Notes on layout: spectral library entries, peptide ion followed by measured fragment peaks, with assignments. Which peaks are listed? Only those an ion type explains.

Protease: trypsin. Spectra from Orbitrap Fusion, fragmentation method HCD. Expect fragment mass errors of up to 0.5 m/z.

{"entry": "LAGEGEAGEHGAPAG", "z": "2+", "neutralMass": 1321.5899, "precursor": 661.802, "peaks": {"147.10": [1068, "y(2)"],"157.12": [3323, "a(2)"],"185.17": [4087, "b(2)"],"214.08": [1008, "a(3)"],"242.03": [4558, "b(3)"],"244.11": [10000, "y(3)"],"343.23": [1418, "a(4)"],"372.13": [686, "y(5)"],"766.27": [2209, "y(9)"],"895.27": [5400, "y(10)"],"896.35": [960, "y(10) 13C"],"951.17": [909, "b(10)"],"952.32": [5054, "y(11)"],"953.42": [2086, "y(11) 13C"],"1079.34": [6592, "b(12)"],"1080.29": [2432, "b(12) 13C"],"1138.40": [2286, "y(13)"],"1209.60": [1686, "y(14)"],"1210.52": [1204, "y(14) 13C"]}}
P(correct): 98%

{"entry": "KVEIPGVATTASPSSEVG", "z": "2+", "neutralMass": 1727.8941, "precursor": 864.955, "peaks": {"157.07": [886, "y(2)-H2O"],"175.05": [2515, "y(2)"],"211.11": [1061, "b(2)-NH3"],"228.13": [1033, "b(2)"],"357.26": [1315, "b(3)"],"373.15": [1093, "y(4)-H2O"],"442.23": [2208, "a(4)"],"470.26": [9004, "b(4)"],"471.21": [1626, "b(4) 13C"],"575.20": [6523, "y(6)"],"576.27": [1504, "y(6) 13C"],"662.20": [1392, "y(7)"],"695.40": [1107, "a(7)"],"704.30": [790, "b(15)-H2O^2"],"723.40": [4790, "b(7)"],"724.41": [1670, "b(7) 13C"],"794.37": [2206, "b(8)"],"895.40": [1837, "b(9)"],"996.51": [1295, "b(10)"],"1049.52": [1329, "b(11)-H2O"],"1067.51": [5698, "b(11)"],"1068.55": [1952, "b(11) 13C"],"1136.63": [2188, "b(12)-H2O"],"1137.60": [1160, "b(12)-H2O 13C"],"1154.55": [10000, "b(12)"],"1155.55": [4971, "b(12) 13C"],"1259.50": [3135, "y(14)"],"1260.49": [1674, "y(14) 13C"],"1338.66": [834, "b(14)"],"1554.79": [1312, "b(16)"],"1555.77": [930, "b(16) 13C"]}}
P(correct): 99%